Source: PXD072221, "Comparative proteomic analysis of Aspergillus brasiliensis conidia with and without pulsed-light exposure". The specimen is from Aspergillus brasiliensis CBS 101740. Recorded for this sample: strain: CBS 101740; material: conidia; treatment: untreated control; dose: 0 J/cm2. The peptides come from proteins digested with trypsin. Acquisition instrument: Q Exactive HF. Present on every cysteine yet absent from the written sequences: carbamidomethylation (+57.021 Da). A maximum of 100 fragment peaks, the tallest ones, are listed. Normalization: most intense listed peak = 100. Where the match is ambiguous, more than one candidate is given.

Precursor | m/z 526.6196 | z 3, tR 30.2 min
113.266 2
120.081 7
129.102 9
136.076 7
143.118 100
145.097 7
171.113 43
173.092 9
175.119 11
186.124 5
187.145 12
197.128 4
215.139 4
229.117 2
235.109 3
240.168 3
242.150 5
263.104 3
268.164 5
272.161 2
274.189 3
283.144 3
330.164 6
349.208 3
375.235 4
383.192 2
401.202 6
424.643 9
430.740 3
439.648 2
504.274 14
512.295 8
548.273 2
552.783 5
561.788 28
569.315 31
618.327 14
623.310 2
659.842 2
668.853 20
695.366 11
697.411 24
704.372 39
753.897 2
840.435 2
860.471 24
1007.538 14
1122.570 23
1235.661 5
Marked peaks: [(175.119, "y1 +R"), (274.189, "y2 +V"), (375.235, "y3 +T"), (512.295, "y4 +H"), (569.315, "y5 +G"), (697.411, "y6 +K"), (349.208, "y6^2"), (860.471, "y7 +Y"), (430.740, "y7^2"), (1007.538, "y8 +F"), (504.274, "y8^2"), (1122.570, "y9 +D"), (561.788, "y9^2"), (1235.661, "y10 +I"), (618.327, "y10^2"), (668.853, "y11^2 +T"), (704.372, "y12^2 +A"), (171.113, "b2 +AV"), (242.150, "b3 +A"), (552.783, "y9-H2O^2"), (659.842, "y11-H2O^2"), (695.366, "y12-H2O^2"), (143.118, "a2"), (145.097, "internal AT-CO"), (173.092, "internal AT"), (186.124, "internal KG"), (187.145, "internal TI-CO"), (197.128, "internal TI-H2O"), (215.139, "internal TI"), (229.117, "internal ID"), (235.109, "internal DF-CO"), (263.104, "internal DF"), (272.161, "internal VAT"), (330.164, "internal TID"), (401.202, "internal ATID"), (120.081, "Imm-F"), (136.076, "Imm-Y")]
Assignment: AVATIDFYKGHTVR (very high)
Mods: none; Molecular formula: C72H112N20O20; Monoisotopic mass: 1576.8362 Da; Share of listed intensity explained: 92%; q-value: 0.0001; Measured neutral mass: 1576.837 Da; Order taken from the database: A1-V2